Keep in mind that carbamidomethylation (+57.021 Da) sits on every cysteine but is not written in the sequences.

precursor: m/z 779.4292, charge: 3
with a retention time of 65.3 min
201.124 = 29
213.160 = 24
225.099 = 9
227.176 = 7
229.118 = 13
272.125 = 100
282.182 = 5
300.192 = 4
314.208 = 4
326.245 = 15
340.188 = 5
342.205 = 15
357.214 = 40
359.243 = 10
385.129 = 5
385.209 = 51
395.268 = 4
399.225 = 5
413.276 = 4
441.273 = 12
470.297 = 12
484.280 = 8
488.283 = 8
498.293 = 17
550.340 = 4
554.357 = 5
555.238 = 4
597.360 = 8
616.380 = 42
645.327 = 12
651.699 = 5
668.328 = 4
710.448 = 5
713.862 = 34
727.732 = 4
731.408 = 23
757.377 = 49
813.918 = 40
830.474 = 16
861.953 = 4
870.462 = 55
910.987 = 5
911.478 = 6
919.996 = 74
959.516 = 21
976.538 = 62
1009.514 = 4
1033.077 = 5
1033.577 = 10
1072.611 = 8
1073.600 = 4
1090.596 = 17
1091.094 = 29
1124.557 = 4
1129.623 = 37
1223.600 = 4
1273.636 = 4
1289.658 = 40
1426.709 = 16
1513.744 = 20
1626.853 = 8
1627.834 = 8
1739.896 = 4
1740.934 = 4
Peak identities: 201.124 -> int(LS) | 213.160 -> int(IV) | 225.099 -> int(SH) | 227.176 -> int(II) | 229.118 -> int(DI) | 272.125 -> b3 | 314.208 -> int(LLS) | 326.245 -> int(IIV) | 342.205 -> int(DII) | 357.214 -> a4 | 359.243 -> y3 | 385.129 -> int(SHC) | 385.209 -> b4 | 399.225 -> int(GLEV) | 413.276 -> int(VLLS) | 441.273 -> int(VDII) | 470.297 -> a5 | 488.283 -> y4 | 498.293 -> b5 | 597.360 -> b6 | 616.380 -> y5 | 645.327 -> y11++ | 710.448 -> b7 | 713.862 -> y12++ | 731.408 -> y6 | 757.377 -> y13++ | 813.918 -> y14++ | 830.474 -> y7 | 861.953 -> y15-NH3++ | 870.462 -> y15++ | 910.987 -> y16-H2O++ | 911.478 -> y16-NH3++ | 919.996 -> y16++ | 959.516 -> y8 | 976.538 -> y17++ | 1033.077 -> y18++ | 1033.577 -> y18++ M+1 | 1072.611 -> y9 | 1090.596 -> y19++ | 1091.094 -> y19++ M+1 | 1129.623 -> y10 | 1289.658 -> y11 | 1426.709 -> y12 | 1513.744 -> y13
Likeliest peptide: GVDIIVLLSHCGLEVDKELAR
Assignment confidence: 99%
Modifications: only the fixed ones | Molecular formula: C102H174N28O32S | Calculated monoisotopic mass: 2335.2570 Da | Intensity explained: 92% | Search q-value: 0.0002

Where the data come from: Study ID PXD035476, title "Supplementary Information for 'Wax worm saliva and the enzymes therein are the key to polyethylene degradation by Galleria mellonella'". Organism(s): Galleria mellonella. Protease: trypsin. Instrument of acquisition: Q Exactive HF.